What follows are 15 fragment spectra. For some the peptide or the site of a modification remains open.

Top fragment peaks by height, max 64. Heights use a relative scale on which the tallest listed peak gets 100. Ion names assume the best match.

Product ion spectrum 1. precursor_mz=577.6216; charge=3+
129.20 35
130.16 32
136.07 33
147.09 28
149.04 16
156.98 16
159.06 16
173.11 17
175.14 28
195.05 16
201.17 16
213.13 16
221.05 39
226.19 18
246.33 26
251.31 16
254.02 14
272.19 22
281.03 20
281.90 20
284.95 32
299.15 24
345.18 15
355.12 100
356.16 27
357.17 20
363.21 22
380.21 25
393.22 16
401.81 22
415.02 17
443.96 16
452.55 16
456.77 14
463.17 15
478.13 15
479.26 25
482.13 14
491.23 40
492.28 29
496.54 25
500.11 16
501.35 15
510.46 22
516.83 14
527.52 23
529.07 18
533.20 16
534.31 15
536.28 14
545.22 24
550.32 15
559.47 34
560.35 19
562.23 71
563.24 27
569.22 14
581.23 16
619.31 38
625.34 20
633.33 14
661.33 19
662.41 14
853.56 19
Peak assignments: y1 +K 147.09; y5 625.34; y8^2 +TSV 456.77; b2 +HG 195.05; b4 +PA 363.21; b5 +Q 491.23; b5^2 246.33; b6 +A 562.23; b6^2 281.90; b7 +V 661.33; y1-H2O 129.20; b4-H2O 345.18; b6 isotope 563.24
Proposed peptides:
- HGPAQAVTGTSVTS[Phospho]PIK	0.35
- HGPAQAVTGTSVT[Phospho]SPIK	0.20
- HGPAQAVT[Phospho]GTSVTSPIK	0.20
- HGPAQAVTGT[Phospho]SVTSPIK	0.15
The doubt is over which residue is modified.
Protein: Cyclin-T2 (Ccnt2, Q7TQK0)

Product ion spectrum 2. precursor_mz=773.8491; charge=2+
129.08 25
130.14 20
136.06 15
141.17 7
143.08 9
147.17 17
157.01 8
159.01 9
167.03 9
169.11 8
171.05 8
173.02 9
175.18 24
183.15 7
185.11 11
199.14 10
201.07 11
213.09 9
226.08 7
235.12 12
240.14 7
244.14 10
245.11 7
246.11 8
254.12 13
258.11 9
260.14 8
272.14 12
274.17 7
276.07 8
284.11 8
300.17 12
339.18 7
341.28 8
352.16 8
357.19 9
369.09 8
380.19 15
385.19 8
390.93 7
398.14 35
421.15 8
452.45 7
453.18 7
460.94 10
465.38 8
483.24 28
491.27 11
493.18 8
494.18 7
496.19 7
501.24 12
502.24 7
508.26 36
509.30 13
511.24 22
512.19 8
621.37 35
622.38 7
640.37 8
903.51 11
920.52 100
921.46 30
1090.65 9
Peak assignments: y1 +R 175.18; y2 +V 274.17; y4 +PH 508.26; y5 +I 621.37; y8 +PSD 920.52; y8^2 460.94; y10 +GL 1090.65; y4-NH3 491.27; y8-NH3 903.51; b3-H3PO4 272.14; b3-H2O 352.16; b5-H2O 496.19; y4 isotope 509.30; y5 isotope 622.38; y8 isotope 921.46
Proposed peptides:
- SS[Phospho]DSGLPSDIPHVR	0.55
- S[Phospho]SDSGLPSDIPHVR	0.40
The doubt is over which residue is modified.
Protein: Trem-like transcript 1 protein (Treml1, Q8K558)

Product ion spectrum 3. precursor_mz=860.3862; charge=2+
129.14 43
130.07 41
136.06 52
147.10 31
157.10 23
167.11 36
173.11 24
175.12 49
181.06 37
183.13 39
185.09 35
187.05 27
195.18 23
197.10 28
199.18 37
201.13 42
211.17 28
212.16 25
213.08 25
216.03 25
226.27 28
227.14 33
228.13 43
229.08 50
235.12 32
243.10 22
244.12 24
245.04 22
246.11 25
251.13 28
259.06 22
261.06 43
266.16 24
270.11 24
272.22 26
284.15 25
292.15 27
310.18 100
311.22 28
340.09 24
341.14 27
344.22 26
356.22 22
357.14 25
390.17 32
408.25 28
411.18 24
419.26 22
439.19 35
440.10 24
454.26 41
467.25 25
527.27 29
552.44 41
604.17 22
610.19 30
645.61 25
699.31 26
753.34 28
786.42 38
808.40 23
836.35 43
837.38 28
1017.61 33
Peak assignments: y2 +QV 246.11; y8 786.42; b3 +T[Phospho]PE 408.25; y2-H2O 228.13; b2-H3PO4 181.06; b2-H2O 261.06; b3-H3PO4 310.18; b3-H2O 390.17; b4-H3PO4 439.19; b6-H3PO4 699.31; b7-H3PO4 836.35; b8-H3PO4^2 467.25; b12-H3PO4^2 645.61; a2 251.13; b10-H3PO4^2 or b5-H3PO4 552.44; b7-H3PO4 isotope 837.38
Proposed peptides:
- T[Phospho]PEELFHPLGADSQV	0.99
Modifications: phosphorylation on T1; Chemical formula: C73H111N18O28P; Intensity explained: 30%; Bond coverage: 3 of 14; Protein: Solute carrier family 2, facilitated glucose transporter member 1 (Slc2a1, P17809)

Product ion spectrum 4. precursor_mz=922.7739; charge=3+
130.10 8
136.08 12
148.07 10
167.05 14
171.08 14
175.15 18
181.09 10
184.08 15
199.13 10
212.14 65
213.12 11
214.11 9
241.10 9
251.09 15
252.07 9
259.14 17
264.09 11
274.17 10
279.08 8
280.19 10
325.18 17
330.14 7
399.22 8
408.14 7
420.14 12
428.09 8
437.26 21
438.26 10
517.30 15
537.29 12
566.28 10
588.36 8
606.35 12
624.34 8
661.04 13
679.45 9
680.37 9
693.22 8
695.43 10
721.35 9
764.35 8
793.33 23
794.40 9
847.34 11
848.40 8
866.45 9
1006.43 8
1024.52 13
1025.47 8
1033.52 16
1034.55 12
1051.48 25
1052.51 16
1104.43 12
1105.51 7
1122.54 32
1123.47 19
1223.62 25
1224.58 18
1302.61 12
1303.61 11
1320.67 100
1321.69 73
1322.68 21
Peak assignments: y1 +R 175.15; y2 +V 274.17; y3 +Y 437.26; y4 +E 566.28; y5 +L 679.45; y6 +N 793.33; y10 1223.62; y11 +P 1320.67; y11^2 661.04; b3 +YPS[Phospho] 428.09; b6 +PPV 721.35; b3-H3PO4 330.14; b7-H3PO4 680.37; b8-H2O 847.34; b9-H3PO4 866.45; b11-H3PO4 1024.52; y8-H2O or b10-H2O 1033.52; y8 or b10 1051.48; y9 or b11 1122.54; y24^2 or y11-H2O 1302.61; immonium Y 136.08; y6 isotope 794.40; b11-H3PO4 isotope 1025.47; y10 isotope 1224.58; y11 isotope 1321.69
Proposed peptides:
- YPS[Phospho]PPVGSVSAPNLPTAEENLEYVR	0.98
Modifications: phosphorylation on S3; Chemical formula: C120H185N30O43P; Intensity explained: 50%; Bond coverage: 10 of 24; Protein: Crk-like protein (Crkl, P47941)

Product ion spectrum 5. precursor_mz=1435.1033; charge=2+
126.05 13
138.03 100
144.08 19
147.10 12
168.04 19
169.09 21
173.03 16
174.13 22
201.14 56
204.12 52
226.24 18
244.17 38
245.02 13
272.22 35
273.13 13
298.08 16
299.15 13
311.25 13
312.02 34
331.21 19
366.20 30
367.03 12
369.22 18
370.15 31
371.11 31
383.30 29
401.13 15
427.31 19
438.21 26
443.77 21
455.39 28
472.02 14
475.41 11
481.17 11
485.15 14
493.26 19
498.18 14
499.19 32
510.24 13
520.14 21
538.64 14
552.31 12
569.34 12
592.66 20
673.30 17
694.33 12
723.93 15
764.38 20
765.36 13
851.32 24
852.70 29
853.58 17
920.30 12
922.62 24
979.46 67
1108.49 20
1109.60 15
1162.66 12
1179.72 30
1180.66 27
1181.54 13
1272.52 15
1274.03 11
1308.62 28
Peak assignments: none
Proposed peptides: no peptide assigned

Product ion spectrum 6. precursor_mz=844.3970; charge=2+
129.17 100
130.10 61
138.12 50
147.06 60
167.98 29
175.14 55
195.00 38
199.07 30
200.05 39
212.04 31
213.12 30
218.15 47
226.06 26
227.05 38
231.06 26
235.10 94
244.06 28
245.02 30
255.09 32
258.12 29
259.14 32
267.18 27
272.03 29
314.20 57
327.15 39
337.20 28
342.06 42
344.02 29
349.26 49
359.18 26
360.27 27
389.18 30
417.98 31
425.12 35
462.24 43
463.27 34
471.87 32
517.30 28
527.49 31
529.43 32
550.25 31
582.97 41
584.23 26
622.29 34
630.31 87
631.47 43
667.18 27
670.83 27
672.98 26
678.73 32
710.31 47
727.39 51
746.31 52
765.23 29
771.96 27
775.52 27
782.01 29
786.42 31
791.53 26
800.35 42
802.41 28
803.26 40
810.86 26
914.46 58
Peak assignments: y1 +K 147.06; y2 +A 218.15; y3 +M 349.26; y4 +L 462.24; y6 +PA 630.31; b2 +HP 235.10; b4 +PG 389.18; y9-H3PO4 914.46; b11-H3PO4^2 529.43; y6 isotope 631.47
Proposed peptides:
- HPPGSSITNS[Phospho]PALMAK	0.70
- HPPGS[Phospho]SITNSPALMAK	0.10
- HPPGSSIT[Phospho]NSPALMAK	0.10
- HPPGSS[Phospho]ITNSPALMAK	0.05
The doubt is over which residue is modified.
Protein: DENN domain-containing protein 4C (Dennd4c, A6H8H2)

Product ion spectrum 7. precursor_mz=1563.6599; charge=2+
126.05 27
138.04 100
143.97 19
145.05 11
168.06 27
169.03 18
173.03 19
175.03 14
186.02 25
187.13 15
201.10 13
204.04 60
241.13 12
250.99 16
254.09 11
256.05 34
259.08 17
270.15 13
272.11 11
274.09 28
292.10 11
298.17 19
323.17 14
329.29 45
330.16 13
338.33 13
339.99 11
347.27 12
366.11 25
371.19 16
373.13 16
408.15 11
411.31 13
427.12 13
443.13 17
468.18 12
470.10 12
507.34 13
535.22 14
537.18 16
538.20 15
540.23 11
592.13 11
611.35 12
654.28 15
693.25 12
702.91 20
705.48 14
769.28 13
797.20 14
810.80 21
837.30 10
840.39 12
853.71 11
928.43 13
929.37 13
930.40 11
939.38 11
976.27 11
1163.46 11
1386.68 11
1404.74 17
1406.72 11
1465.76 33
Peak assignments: none
Proposed peptides: unidentified

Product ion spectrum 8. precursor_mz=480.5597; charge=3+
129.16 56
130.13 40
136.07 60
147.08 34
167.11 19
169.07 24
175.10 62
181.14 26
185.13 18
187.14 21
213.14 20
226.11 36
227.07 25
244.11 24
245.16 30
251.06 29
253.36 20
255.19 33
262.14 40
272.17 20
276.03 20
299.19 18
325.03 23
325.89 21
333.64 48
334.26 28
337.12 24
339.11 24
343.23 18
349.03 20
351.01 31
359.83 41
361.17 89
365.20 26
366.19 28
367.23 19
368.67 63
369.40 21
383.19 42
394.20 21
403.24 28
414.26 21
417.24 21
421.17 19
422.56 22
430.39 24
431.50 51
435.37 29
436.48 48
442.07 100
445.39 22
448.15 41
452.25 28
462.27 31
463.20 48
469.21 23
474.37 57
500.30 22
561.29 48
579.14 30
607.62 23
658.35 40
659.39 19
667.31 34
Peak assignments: y1 +R 175.10; y2 +S 262.14; y3 +V 361.17; y4 +L 474.37; y5 +S 561.29; y6 +P 658.35; b2-NH3 169.07; a3 245.16; y2-H2O or b5^2 244.11; p-H3PO4^3 448.15; y6 isotope 659.39
Proposed peptides:
- QGSGRES[Phospho]PSLVSR	0.85
- QGS[Phospho]GRESPSLVSR	0.15
The doubt is over which residue is modified.
Modifications: phosphorylation on S7; Chemical formula: C54H95N20O24P; Intensity explained: 23%; Bond coverage: 6 of 12; Protein: Ataxin-2-like protein (Atxn2l, Q7TQH0)

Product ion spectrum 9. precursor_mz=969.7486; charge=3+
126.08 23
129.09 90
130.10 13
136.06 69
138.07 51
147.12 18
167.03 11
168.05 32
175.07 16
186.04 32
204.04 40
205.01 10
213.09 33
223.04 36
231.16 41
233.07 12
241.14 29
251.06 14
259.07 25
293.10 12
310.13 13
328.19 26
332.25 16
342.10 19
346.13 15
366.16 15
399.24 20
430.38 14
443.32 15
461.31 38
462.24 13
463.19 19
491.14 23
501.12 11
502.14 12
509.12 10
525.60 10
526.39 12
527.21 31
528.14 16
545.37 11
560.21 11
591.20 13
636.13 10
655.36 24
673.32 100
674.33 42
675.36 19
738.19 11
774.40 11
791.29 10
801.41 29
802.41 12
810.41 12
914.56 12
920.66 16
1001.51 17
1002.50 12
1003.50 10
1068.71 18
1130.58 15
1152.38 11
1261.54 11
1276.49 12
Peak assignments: none
Proposed peptides: unidentified

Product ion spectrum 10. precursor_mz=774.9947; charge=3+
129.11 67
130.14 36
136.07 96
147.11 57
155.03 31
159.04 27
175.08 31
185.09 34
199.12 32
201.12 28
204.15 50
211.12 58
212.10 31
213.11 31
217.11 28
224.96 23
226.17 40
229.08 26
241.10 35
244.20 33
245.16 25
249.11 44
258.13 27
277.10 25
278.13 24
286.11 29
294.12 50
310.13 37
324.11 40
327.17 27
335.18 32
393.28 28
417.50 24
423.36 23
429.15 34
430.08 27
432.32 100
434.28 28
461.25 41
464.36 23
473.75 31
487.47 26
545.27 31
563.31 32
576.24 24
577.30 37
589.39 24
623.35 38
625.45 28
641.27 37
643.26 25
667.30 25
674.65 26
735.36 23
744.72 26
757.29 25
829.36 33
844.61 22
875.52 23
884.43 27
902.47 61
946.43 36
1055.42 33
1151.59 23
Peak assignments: none
Proposed peptides: unidentified

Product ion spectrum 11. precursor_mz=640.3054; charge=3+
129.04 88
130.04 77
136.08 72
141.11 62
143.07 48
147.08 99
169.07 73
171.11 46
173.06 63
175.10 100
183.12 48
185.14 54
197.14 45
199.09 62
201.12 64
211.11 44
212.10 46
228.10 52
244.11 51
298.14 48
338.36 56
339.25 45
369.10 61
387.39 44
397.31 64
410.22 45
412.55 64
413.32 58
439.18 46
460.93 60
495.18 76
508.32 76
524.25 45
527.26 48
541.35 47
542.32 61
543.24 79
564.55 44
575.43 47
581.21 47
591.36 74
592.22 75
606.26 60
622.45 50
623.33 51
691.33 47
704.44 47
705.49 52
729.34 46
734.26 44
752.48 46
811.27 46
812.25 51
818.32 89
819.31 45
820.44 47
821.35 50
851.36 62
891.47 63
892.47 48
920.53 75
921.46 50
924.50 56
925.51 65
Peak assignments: y1 +K 147.08; y5 592.22; y6 +V 691.33; y7 +E 820.44; y8 +A 891.47; b2 +IS 201.12; b4 +HT 439.18; b5 +S[Phospho] 606.26; b7 +PD 818.32; a2 173.06; b7 isotope 819.31
Proposed peptides:
- ISHTS[Phospho]PDIPAEVQMSVK	0.85
- ISHT[Phospho]SPDIPAEVQMSVK	0.05
- IS[Phospho]HTSPDIPAEVQMSVK	0.05
The doubt is over which residue is modified.
Modifications: phosphorylation on S5; Chemical formula: C79H132N21O30PS; Intensity explained: 19%; Bond coverage: 9 of 16; Protein: Synaptotagmin-6 (Syt6, Q9R0N8)

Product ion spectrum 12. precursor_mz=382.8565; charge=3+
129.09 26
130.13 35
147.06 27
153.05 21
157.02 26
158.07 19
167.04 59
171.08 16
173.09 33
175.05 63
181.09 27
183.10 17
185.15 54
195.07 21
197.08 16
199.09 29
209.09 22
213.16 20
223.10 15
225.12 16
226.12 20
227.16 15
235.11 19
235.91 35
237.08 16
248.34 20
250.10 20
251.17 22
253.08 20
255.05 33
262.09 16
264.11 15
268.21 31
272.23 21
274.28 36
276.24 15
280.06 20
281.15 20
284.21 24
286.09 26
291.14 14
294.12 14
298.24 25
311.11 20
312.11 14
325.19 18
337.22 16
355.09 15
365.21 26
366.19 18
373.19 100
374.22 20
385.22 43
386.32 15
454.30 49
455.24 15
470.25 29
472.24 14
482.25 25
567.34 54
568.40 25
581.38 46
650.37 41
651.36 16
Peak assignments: none
Proposed peptides: unassigned

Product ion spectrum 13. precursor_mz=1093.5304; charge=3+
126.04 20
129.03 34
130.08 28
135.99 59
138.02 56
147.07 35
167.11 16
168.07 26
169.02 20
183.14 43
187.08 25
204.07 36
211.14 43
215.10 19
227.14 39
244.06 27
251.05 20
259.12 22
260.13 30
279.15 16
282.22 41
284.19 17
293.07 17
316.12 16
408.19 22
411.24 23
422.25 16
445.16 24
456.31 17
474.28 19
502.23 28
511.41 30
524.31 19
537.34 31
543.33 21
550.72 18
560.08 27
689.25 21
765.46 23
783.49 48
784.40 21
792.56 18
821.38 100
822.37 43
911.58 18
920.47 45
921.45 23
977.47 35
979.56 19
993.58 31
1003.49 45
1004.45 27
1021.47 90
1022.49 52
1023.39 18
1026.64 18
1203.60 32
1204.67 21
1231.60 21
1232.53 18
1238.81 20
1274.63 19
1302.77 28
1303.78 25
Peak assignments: none
Proposed peptides: no peptide assigned

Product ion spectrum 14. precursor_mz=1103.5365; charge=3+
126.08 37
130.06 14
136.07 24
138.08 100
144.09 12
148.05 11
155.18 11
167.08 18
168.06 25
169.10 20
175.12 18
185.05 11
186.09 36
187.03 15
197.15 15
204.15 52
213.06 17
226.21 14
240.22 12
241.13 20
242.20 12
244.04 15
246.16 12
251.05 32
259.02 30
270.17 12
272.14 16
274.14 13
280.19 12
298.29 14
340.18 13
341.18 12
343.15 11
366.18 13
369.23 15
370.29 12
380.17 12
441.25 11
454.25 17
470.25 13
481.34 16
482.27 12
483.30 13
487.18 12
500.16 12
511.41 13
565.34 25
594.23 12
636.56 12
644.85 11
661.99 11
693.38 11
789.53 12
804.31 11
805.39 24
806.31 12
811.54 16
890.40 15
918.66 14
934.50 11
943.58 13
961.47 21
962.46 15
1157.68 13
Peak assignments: none
Proposed peptides: unidentified

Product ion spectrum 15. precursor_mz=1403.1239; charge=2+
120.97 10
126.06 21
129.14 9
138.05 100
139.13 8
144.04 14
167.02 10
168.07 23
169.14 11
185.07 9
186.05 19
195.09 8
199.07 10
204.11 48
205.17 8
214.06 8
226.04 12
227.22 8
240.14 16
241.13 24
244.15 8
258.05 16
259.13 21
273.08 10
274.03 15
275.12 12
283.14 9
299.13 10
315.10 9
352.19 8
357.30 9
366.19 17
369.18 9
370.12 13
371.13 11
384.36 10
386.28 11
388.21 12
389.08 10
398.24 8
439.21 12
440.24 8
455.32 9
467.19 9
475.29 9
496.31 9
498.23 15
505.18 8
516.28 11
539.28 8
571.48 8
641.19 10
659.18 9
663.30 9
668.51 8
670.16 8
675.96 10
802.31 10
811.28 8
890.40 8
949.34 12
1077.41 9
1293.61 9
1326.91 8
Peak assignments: none
Proposed peptides: no peptide assigned

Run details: The sample was obtained from Mus musculus. Instrument: Orbitrap Fusion Lumos. MS2 resolution: low (0.5 m/z tolerance).